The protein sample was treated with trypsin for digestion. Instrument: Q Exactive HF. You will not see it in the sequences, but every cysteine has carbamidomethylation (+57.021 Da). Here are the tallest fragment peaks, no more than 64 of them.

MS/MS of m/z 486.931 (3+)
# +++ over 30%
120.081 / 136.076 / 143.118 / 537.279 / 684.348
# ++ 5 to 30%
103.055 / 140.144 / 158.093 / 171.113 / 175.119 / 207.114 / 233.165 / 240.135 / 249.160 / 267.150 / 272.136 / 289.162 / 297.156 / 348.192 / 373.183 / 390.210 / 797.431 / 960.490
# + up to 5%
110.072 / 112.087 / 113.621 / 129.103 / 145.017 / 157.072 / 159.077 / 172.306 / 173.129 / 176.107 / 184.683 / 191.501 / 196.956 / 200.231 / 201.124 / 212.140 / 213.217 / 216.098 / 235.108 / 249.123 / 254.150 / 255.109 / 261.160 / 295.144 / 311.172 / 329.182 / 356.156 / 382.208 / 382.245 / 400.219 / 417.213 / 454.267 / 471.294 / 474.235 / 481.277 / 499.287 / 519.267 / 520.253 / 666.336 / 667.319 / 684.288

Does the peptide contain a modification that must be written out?
No reportable modification.

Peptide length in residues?
Its length is 13 residues.

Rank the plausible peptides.
AVGSIAYLFFTNR
Chance of being right: 99%

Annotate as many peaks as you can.
imm. F 120.081
imm. Y 136.076
y4 537.279
y5 684.348
a2 143.118
y3 390.210
y1 175.119
y6 797.431
internal AY-CO 207.114
internal FF-CO 267.150
y2-NH3 272.136
y7 960.490
y1-NH3 158.093
y2 289.162
internal LF-CO 233.165
y3-NH3 373.183
b2 171.113
b4-H2O 297.156
internal IAY 348.192
b6-H2O 481.277
internal SI 201.124
internal SI-CO 173.129
y4-H2O 519.267
internal GSIA 329.182
y4-NH3 520.253
internal AY 235.108
internal TN 216.098
internal FT 249.123
y5-H2O 666.336
internal LF 261.160
y5-NH3 667.319
b6 499.287
internal FF 295.144
imm. R-NH3 112.087
a6 471.294

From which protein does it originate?
Low-density lipoprotein receptor (LDLR, P01130), residues 394 to 406.

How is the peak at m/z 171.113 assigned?
For m/z 171.113, the assignment is b2: the first 2 residues (AV), charge 1+.

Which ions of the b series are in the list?
b2 and b6.

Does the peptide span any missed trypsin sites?
Missed sites: 0.